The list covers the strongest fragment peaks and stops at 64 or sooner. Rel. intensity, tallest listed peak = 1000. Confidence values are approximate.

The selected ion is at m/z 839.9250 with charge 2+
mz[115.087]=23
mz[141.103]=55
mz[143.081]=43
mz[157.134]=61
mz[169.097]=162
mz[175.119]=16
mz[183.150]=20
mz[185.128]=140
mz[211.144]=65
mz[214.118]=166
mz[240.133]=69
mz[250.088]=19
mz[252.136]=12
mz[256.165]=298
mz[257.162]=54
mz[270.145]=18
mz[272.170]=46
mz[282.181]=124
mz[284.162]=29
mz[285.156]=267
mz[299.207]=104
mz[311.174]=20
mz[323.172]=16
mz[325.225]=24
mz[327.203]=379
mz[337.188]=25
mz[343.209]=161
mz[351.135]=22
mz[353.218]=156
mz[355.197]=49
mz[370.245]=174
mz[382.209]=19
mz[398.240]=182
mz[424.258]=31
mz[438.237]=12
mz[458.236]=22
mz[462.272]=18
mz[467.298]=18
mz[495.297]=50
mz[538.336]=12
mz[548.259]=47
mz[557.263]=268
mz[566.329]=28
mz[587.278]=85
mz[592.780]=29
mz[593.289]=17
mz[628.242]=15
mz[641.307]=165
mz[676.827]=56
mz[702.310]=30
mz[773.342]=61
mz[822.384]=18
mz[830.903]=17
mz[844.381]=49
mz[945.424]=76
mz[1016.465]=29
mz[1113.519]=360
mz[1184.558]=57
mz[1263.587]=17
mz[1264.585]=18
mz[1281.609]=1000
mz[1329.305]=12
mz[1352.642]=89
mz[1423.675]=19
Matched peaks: 175.119: y1 +R; 272.170: y2 +P; 343.209: y3 +A; 458.236: y4 +D; 587.278: y5 +E; 702.310: y6 +D; 773.342: y7 +A; 844.381: y8 +A; 945.424: y9 +T; 1016.465: y10 +A; 1113.519: y11 +P; 557.263: y11^2+; 1184.558: y12 +A; 592.780: y12^2+; 1281.609: y13 +P; 641.307: y13^2+; 1352.642: y14 +A; 676.827: y14^2+; 1423.675: y15 +A; 185.128: b2 +AL; 256.165: b3 +A; 327.203: b4 +A; 398.240: b5 +A; 495.297: b6 +P; 566.329: b7 +A; 548.259: y11-H2O^2+; 1263.587: y13-H2O; 1264.585: y13-NH3; 157.134: a2; 299.207: a4; 370.245: a5; 467.298: a6; 538.336: a7; 115.087: int(AA-CO); 141.103: int(AP-CO); 143.081: int(AA); 169.097: int(AP); 214.118: int(AAA); 240.133: int(AAP); 252.136: int(PAT-H2O); 270.145: int(PAT); 311.174: int(AAAP); 337.188: int(APAP); 438.237: int(PAPAT)
Interpretation: ALAAAPAPATAADEDAPR (confidence 99%)
Mods: none
Precursor mass error: +1.9 ppm
Matched intensity: 83%
Organism: Burkholderia thailandensis
Observed mass: 1677.835 Da

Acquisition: Organisms in this study: Homo sapiens and Burkholderia thailandensis. Conditions of this sample: extract: total lysate (input); fraction: gel band 9. The digest was prepared with trypsin. What were the spectra measured on? Q Exactive.